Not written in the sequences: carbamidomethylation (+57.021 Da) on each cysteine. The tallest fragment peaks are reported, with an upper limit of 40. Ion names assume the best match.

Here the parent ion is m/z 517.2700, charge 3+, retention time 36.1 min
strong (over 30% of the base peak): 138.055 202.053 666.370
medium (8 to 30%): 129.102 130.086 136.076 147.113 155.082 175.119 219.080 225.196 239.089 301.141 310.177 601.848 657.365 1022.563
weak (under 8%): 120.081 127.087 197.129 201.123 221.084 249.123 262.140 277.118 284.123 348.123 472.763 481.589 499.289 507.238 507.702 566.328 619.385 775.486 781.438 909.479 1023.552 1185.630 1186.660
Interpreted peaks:
147.113 → y1
310.177 → y2
619.385 → y5
775.486 → y6
566.328 → y9^2+
601.848 → y10^2+
666.370 → y11^2+
219.080 → b2
348.123 → b3
129.102 → y1-H2O
130.086 → y1-NH3
657.365 → y11-H2O^2+
155.082 → b2-CH4SO
284.123 → b3-CH4SO
136.076 → Imm-Y
Proposed sequence: AM[Oxidation]EALQDRPVLYK [90%]
Modifications: oxidation on M2
Molecular formula: C68H112N18O21S
Precursor error: -5.7 ppm
Backbone bonds with an ion: 7 of 12
From protein: Conserved oligomeric Golgi complex subunit 6 (COG6, Q9Y2V7)
Taxon: Homo sapiens
Neutral mass: 1548.788 Da

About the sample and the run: The sample material stems from Homo sapiens. The fragments were produced by HCD.